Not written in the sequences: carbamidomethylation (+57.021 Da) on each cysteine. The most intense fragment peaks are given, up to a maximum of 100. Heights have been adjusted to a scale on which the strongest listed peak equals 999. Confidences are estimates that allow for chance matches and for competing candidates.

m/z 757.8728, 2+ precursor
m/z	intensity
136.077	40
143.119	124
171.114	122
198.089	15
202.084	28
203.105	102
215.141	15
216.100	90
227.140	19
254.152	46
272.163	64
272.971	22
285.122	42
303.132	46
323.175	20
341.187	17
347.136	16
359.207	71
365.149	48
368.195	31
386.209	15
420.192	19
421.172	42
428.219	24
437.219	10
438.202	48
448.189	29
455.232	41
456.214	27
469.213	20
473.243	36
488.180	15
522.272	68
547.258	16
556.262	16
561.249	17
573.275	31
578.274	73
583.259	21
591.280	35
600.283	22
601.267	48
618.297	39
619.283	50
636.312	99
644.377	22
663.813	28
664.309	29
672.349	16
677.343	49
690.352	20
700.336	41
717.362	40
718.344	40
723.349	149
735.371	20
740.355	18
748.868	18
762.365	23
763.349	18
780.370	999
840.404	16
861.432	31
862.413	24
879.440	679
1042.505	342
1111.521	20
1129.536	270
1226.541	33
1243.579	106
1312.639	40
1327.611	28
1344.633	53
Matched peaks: 203.105 = y2 | 359.207 = y3 | 522.272 = y4 | 636.312 = y5 | 723.349 = y6 | 780.370 = y7 | 879.440 = y8 | 1042.505 = y9 | 1129.536 = y10 | 1243.579 = y11 | 1344.633 = y12 | 171.114 = b2 | 272.163 = b3 | 386.209 = b4 | 473.243 = b5 | 735.371 = b7 | 1312.639 = b12 | 762.365 = y7-H2O | 763.349 = y7-NH3 | 861.432 = y8-H2O | 862.413 = y8-NH3 | 1111.521 = y10-H2O | 556.262 = y10-H2O(2+) | 1327.611 = y12-NH3 | 663.813 = y12-H2O(2+) | 664.309 = y12-NH3(2+) | 254.152 = b3-H2O | 368.195 = b4-H2O | 455.232 = b5-H2O | 456.214 = b5-NH3 | 618.297 = b6-H2O | 619.283 = b6-NH3 | 717.362 = b7-H2O | 718.344 = b7-NH3 | 143.119 = a2 | 748.868 = precursor-H2O(2+) | 198.089 = internal-TN-H2O | 202.084 = internal-NS | 215.141 = internal-LT | 216.100 = internal-TN | 285.122 = internal-TNS-H2O | 303.132 = internal-TNS | 347.136 = internal-NSY-H2O | 365.149 = internal-NSY | 136.077 = imm Y
Peptide call: GLTNSYVGSNYRPS
Match confidence: confident
Also possible: none
Modifications: none; Chemical formula: C65H99N19O23; Protein: Basic helix-loop-helix ARNT-like protein 2 (BMAL2, Q8WYA1); Position in protein: 162-175; Species: Homo sapiens

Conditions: The material is from Homo sapiens. Ions fragmented via HCD.